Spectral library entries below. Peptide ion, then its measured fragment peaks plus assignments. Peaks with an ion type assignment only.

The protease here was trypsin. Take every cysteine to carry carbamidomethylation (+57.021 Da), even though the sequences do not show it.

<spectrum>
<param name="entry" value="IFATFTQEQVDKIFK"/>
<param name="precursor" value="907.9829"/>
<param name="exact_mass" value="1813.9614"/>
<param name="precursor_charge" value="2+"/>
<peaks>
<ion mz="332.191" rel="8" label="b3"/>
<ion mz="407.260" rel="3" label="y3"/>
<ion mz="415.230" rel="2" label="b4-H2O"/>
<ion mz="433.239" rel="2" label="b4"/>
<ion mz="650.389" rel="3" label="y5"/>
<ion mz="663.348" rel="2" label="b6-H2O"/>
<ion mz="696.349" rel="2" label="b12-NH3²⁺"/>
<ion mz="733.392" rel="1" label="y12-H2O²⁺"/>
<ion mz="749.455" rel="2" label="y6"/>
<ion mz="768.902" rel="2" label="y13-H2O²⁺"/>
<ion mz="809.405" rel="1" label="b7"/>
<ion mz="826.435" rel="2" label="b14-NH3²⁺"/>
<ion mz="921.439" rel="1" label="b8-NH3"/>
<ion mz="1006.550" rel="2" label="y8"/>
<ion mz="1134.608" rel="1" label="y9"/>
<ion mz="1554.813" rel="5" label="y13"/>
<ion mz="1814.965" rel="100" label="prec"/>
</peaks>
</spectrum>
Match confidence: 99%